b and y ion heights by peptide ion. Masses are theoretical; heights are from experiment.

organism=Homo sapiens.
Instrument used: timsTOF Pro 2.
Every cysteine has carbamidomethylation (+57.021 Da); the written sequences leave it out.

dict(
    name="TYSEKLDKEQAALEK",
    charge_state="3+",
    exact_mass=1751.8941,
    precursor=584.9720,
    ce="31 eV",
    mzs=np.array([265.118,276.155,389.239,458.759,460.277,481.193,516.272,531.314,547.772,572.814,682.838,722.372,744.899,788.415,826.430,837.399,1031.537,1094.536,1144.621]),
    intensities=np.array([13,29,17,35,5,5,23,21,6,21,100,22,11,5,11,10,5,10,5]),
    label=["b2","y2","y3","y8(2+)","y4","b4","y9(2+)","y5","b9(2+)","y10(2+)","b12(2+)","b6","y13(2+)","y7","y14(2+)","b7","y9","b9","y10"]
)

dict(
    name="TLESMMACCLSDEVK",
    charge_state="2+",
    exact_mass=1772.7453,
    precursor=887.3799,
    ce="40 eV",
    mzs=np.array([215.139,246.181,344.182,375.224,431.214,490.251,562.254,577.283,690.367,693.295,764.332,850.398,1010.428,1081.465,1212.506,1284.509,1343.546,1430.578,1559.621]),
    intensities=np.array([9,59,48,47,19,10,32,100,21,32,15,8,38,65,8,27,32,10,8]),
    label=["b2","y2","b3","y3","b4","y4","b5","y5","y6","b6","b7","y7","y8","y9","y10","b11","y11","y12","y13"]
)

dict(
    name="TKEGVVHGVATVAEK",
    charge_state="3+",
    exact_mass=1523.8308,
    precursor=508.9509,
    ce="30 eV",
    mzs=np.array([258.145,276.155,347.193,359.193,376.208,404.719,416.214,446.261,454.253,456.251,489.772,505.785,515.282,540.296,547.309,555.319,583.830,614.351,618.346,625.349,648.351,712.399,717.414,751.410,774.436,911.495,978.537,1010.563,1166.653,1178.653]),
    intensities=np.array([41,31,95,6,20,15,14,80,32,100,23,22,40,33,65,12,38,34,22,5,25,28,26,27,21,34,48,5,35,6]),
    label=["b5(2+)","y2","y3","b3","b7(2+)","b8(2+)","b4","y4","b9(2+)","y9(2+)","b10(2+)","y10(2+)","b5","b11(2+)","y5","y11(2+)","y12(2+)","b6","y6","b13(2+)","y13(2+)","y14(2+)","y7","b7","y8","y9","b10","y10","y12","b12"]
)

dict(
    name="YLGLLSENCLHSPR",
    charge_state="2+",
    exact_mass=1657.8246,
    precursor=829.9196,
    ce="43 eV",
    mzs=np.array([272.172,277.155,334.176,359.204,447.260,496.263,560.344,609.347,769.377,883.420,1012.463,1099.495,1212.579,1300.635,1325.663,1382.684,1387.667]),
    intensities=np.array([15,39,70,88,30,40,7,26,37,28,34,100,51,14,9,77,40]),
    label=["y2","b2","b3","y3","b4","y4","b5","y5","y6","y7","y8","y9","y10","b11","y11","y12","b12"]
)

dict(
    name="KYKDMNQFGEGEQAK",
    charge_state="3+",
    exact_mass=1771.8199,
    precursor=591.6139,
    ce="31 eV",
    mzs=np.array([346.208,390.689,420.261,433.206,454.718,475.251,497.235,532.273,535.287,621.285,649.795,661.315,666.328,718.337,780.371,865.405,908.429,1107.506]),
    intensities=np.array([34,16,21,15,25,23,71,27,16,34,33,14,6,100,6,43,12,21]),
    label=["y3","b6(2+)","b3","y8(2+)","b7(2+)","y4","y9(2+)","y5","b4","b10(2+)","b11(2+)","y6","b5","y7","b6","y8","b7","y10"]
)

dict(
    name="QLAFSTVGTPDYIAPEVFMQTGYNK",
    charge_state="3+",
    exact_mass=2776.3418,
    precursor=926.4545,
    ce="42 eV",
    mzs=np.array([424.219,481.241,582.288,648.335,657.313,710.347,804.425,905.473,1087.524,1117.552,1280.616,1313.620,1384.657]),
    intensities=np.array([100,58,33,27,85,51,25,50,33,42,35,56,39]),
    label=["y3","y4","y5","b6","y11(2+)","y6","b8","b9","y9","b11","b12","y11","y12"]
)

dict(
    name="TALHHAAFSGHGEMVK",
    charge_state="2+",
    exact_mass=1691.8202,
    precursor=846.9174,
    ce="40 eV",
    mzs=np.array([377.222,423.235,506.264,560.294,563.286,631.331,700.345,702.368,757.366,844.398,849.437,936.469,991.467,1062.504,1133.541,1270.600,1316.613]),
    intensities=np.array([48,46,68,57,46,77,15,68,71,18,83,88,42,100,34,42,78]),
    label=["y3","b4","y4","b5","y5","b6","y6","b7","y7","y8","b8","b9","y9","y10","y11","y12","b13"]
)